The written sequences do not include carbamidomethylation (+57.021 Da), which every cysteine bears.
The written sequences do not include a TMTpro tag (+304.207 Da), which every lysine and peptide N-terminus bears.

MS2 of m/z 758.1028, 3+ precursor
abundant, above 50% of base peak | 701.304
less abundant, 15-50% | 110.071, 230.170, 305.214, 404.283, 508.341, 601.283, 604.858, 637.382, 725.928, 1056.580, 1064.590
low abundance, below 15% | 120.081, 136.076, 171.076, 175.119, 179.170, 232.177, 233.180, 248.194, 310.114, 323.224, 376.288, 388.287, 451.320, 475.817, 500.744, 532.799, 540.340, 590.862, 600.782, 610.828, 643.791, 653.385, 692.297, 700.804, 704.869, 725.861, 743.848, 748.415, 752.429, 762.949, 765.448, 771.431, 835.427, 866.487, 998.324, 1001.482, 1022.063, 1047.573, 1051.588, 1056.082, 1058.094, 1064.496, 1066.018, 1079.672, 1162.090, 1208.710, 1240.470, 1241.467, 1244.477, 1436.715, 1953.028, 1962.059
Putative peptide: VKNEEPTTQEGK
P(correct): 99%
Calculated mass: 2271.2892 Da; Intensity explained: 33%; Bonds covered: 11 of 11; From protein: Cytospin-B (SPECC1, Q5M775); Position in protein: 451-462; Species: Homo sapiens; Precursor neutral mass: 2271.287 Da; Stretches of unproven order: none
Peak identities: {"y1": 451.320, "y2": 508.341, "y3": 637.382, "y4": 765.448, "y5": 866.487, "y7": 1064.590, "y7²⁺": 532.799, "y10": 1436.715, "b1": 404.283, "b3²⁺": 475.817, "b4": 1079.672, "b4²⁺": 540.340, "b5": 1208.710, "b5²⁺": 604.858, "b6²⁺": 653.385, "y4-NH3": 748.415, "a1": 376.288, "precursor-NH3³⁺": 752.429, "tag ion": 305.214}

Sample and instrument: Sample organism: Homo sapiens. Digested with trypsin. Mass spectrometer: Orbitrap Exploris 480. Fragmentation method: HCD.